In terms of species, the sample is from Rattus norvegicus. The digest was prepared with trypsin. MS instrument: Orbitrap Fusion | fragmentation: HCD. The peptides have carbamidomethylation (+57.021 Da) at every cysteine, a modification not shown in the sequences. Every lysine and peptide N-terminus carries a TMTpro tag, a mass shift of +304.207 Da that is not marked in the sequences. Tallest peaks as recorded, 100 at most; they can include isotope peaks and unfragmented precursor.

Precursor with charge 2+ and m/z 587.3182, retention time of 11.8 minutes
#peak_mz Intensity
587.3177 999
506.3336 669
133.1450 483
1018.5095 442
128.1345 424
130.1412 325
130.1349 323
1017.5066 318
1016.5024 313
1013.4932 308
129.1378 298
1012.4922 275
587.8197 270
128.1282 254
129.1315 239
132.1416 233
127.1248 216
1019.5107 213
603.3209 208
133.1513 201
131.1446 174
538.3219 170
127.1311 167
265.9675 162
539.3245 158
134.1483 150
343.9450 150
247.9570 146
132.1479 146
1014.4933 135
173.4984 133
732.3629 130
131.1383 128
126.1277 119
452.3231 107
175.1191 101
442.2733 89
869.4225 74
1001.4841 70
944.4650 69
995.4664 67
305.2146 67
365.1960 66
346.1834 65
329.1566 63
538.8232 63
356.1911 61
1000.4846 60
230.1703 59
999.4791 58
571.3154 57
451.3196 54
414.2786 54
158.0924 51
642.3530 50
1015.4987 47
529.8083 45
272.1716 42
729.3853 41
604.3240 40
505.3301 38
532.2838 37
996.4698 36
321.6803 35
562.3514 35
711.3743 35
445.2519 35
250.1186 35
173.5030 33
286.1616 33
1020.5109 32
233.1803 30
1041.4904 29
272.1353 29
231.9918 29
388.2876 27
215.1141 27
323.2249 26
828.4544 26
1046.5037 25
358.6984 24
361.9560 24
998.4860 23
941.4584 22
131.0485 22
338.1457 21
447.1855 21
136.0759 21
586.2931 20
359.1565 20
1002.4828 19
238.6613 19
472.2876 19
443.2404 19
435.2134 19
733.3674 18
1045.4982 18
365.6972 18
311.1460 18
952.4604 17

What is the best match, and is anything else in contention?
* HEASVGGGR (confidence 0.99)

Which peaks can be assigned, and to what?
[(175.1191, "y1"), (346.1834, "y4"), (445.2519, "y5"), (532.2838, "y6"), (603.3209, "y7"), (732.3629, "y8"), (442.2733, "b1"), (571.3154, "b2"), (642.3530, "b3"), (729.3853, "b4"), (365.1960, "b4++"), (828.4544, "b5"), (443.2404, "b6++"), (158.0924, "y1-NH3"), (215.1141, "y2-NH3"), (272.1353, "y3-NH3"), (329.1566, "y4-NH3"), (711.3743, "b4-H2O"), (356.1911, "b4-H2O++"), (414.2786, "a1"), (587.3177, "precursor++"), (305.2146, "tag ion"), (126.1277, "reporter ion"), (127.1248, "reporter ion"), (127.1311, "reporter ion"), (128.1282, "reporter ion"), (128.1345, "reporter ion"), (129.1315, "reporter ion"), (129.1378, "reporter ion"), (130.1349, "reporter ion"), (130.1412, "reporter ion"), (131.1383, "reporter ion"), (131.1446, "reporter ion"), (132.1416, "reporter ion"), (132.1479, "reporter ion"), (133.1450, "reporter ion"), (133.1513, "reporter ion"), (134.1483, "reporter ion"), (365.6972, "b4++ iso1"), (587.8197, "precursor++ iso1"), (604.3240, "y7 iso1"), (733.3674, "y8 iso1")]